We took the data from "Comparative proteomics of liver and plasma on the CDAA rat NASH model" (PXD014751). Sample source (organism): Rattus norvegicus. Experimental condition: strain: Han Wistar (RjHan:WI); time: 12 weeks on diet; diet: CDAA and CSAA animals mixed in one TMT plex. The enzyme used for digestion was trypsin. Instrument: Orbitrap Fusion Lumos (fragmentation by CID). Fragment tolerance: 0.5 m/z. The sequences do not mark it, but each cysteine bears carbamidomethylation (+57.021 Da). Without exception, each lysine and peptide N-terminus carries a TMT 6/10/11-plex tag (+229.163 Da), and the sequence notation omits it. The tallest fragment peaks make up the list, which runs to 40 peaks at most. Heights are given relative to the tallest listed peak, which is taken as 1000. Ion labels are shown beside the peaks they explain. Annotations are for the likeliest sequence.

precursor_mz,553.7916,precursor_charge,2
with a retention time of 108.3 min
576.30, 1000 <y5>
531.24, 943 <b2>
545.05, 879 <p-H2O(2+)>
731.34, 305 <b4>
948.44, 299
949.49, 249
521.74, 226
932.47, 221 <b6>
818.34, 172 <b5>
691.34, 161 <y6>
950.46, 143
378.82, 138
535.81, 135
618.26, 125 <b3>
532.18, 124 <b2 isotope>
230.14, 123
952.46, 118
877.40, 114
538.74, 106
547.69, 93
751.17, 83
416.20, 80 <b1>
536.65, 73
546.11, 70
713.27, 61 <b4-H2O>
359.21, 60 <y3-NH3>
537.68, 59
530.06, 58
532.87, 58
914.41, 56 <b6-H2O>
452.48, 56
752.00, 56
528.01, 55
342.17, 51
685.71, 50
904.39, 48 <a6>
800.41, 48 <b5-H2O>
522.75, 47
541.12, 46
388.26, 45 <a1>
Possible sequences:
  WDSISNR	99%
Modifications: only the fixed ones | Chemical formula: C45[13C]4H76N13[15N]O15 | Theoretical neutral mass: 1105.5719 Da | Precursor mass error: -2.9 ppm | Explained intensity: 63% | Backbone bonds with an ion: 6 of 6 | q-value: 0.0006 | Residues whose order the peaks leave open: none